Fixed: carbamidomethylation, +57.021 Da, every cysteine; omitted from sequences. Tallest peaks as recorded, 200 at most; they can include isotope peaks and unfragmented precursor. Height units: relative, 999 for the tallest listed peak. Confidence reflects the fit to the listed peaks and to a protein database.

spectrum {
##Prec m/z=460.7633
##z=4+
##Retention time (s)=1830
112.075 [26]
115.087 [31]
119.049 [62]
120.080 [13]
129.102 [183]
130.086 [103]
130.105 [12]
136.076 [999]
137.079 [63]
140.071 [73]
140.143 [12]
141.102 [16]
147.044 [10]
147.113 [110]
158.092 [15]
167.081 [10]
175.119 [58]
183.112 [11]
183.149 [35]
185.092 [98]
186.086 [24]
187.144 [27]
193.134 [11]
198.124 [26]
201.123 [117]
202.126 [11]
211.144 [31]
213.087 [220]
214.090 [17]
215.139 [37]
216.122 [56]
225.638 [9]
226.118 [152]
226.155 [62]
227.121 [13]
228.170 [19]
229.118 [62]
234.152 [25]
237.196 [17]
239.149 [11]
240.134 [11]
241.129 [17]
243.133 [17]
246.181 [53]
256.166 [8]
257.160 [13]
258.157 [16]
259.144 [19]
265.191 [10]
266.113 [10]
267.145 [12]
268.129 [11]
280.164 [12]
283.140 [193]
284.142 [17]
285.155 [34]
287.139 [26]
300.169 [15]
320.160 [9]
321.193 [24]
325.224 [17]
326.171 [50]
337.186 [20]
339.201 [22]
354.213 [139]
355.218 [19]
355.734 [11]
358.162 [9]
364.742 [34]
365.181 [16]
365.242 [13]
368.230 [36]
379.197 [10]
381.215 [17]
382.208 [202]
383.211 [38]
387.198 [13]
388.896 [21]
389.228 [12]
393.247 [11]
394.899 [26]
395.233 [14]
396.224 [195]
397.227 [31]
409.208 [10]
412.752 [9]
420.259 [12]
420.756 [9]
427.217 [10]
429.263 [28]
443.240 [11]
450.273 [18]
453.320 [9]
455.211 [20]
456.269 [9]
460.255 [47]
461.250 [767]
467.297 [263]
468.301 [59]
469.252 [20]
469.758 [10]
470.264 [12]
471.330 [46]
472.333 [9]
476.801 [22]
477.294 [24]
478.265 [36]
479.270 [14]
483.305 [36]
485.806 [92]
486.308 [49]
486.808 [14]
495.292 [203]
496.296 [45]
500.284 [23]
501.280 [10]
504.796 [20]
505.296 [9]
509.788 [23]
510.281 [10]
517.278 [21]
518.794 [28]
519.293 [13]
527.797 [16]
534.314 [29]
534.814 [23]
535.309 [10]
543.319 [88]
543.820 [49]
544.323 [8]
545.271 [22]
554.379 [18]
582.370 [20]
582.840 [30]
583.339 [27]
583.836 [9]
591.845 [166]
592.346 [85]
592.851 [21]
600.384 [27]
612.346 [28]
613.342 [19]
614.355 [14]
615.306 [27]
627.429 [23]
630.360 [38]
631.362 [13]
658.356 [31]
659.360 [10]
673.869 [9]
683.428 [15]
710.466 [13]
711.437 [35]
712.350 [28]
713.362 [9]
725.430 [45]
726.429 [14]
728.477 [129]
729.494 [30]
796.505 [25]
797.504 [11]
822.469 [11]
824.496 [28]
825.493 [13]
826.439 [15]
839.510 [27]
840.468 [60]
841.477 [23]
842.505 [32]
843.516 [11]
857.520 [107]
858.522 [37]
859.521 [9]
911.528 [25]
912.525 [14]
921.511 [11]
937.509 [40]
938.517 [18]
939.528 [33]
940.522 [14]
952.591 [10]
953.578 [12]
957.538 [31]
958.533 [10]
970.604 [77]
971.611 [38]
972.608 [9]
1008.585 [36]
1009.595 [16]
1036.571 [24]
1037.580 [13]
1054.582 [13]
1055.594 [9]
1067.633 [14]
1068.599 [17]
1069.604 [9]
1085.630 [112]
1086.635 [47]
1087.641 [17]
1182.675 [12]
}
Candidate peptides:
  LPQGVYPDLETRPKVK [99%]
Modifications: none; Elemental formula: C84H138N22O24; Monoisotopic mass: 1839.0254 Da; Precursor error: -0.7 ppm; Intensity explained: 67%; Cleavages seen: 13 of 15; Observed mass: 1839.024 Da; Order not fixed by the main ion series: L1-P2, P13-K14
Annotated peaks: 136.076 [immonium Y]; 467.297 [a5]; 213.087 [internal PD]; 495.292 [b5]; 382.208 [internal PQGV]; 396.224 [b4]; 283.140 [internal PQG]; 129.102 [y1-H2O]; 591.845 [y10++]; 226.118 [internal PQ]; 728.477 [y6]; 201.123 [internal DL-CO]; 1085.630 [y9]; 147.113 [y1]; 857.520 [y7]; 130.086 [y1-NH3]; 185.092 [internal PD-CO]; 485.806 [y8++]; 543.319 [y9++]; 592.346 [y10++ 13C]; 970.604 [y8]; 137.079 [immonium Y 13C]; 229.118 [internal DL]; 226.155 [internal PK]; 468.301 [a5 13C]; 246.181 [y2]; 326.171 [internal PDL]; 486.308 [y8++ 13C]; 543.820 [y9++ 13C]; 1086.635 [y9 13C]; 471.330 [y4]; 496.296 [b5 13C]; 630.360 [a6]; 383.211 [internal PQGV 13C]; 971.611 [y8 13C]; 858.522 [y7 13C]; 215.139 [internal LE-CO]; 368.230 [a4]; 478.265 [b5-NH3]; 483.305 [internal TRPK]; 183.149 [a2]; 364.742 [y6++]; 285.155 [internal QGV]; 211.144 [b2]; 397.227 [b4 13C]; 658.356 [b6]; 582.840 [y10-H2O++]; 534.314 [y9-H2O++]; 429.263 [y7++]; 583.339 [y10-H2O++ 13C]; 839.510 [y7-H2O]; 198.124 [internal PQ-CO]; 394.899 [y10+++]; 477.294 [y8-NH3++]; 321.193 [b3-H2O]; 186.086 [internal QG]; 500.284 [internal LETR]; 627.429 [y5]; 534.814 [y9-H2O++ 13C]; 545.271 [internal PQGVY]; 339.201 [b3]; 476.801 [y8-H2O++]; 592.851 [y10++ 13C2]; 455.211 [internal PDLE]; 228.170 [y2-H2O]; 325.224 [internal PKV]; 243.133 [internal LE]; 214.090 [internal PD 13C]; 1068.599 [y9-NH3]; 284.142 [internal PQG 13C]; 1087.641 [y9 13C2]; 258.157 [internal TR]; 158.092 [internal QG-CO]; 479.270 [b5-NH3 13C]; 486.808 [y8++ 13C2]; 395.233 [y10+++ 13C]; 227.121 [internal PQ 13C]; 365.242 [y6++ 13C]; 631.362 [a6 13C]; 387.198 [internal ETR]; 710.466 [y6-H2O]; 953.578 [y8-NH3]; 130.105 [y1-H2O 13C]; 1182.675 [y10]; 420.259 [y7-H2O++]; 355.734 [y6-H2O++]; 202.126 [internal DL-CO 13C]; 193.134 [b2-H2O]; 659.360 [b6 13C]; 501.280 [y13+++]; 379.197 [b4-NH3]; 952.591 [y8-H2O]; 320.160 [internal GVY]; 583.836 [y10-H2O++ 13C2]; 972.608 [y8 13C2]; 358.162 [internal DLE]; 472.333 [y4 13C]; 859.521 [y7 13C2]; 1069.604 [y9-NH3 13C]; 453.320 [y4-H2O]; 544.323 [y9++ 13C2]

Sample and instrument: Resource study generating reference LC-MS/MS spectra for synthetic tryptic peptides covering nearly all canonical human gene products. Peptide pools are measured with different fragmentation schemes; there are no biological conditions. Experimental condition: run type: standard. The method of fragmentation was HCD. No biological sample was used; the peptides were synthesised.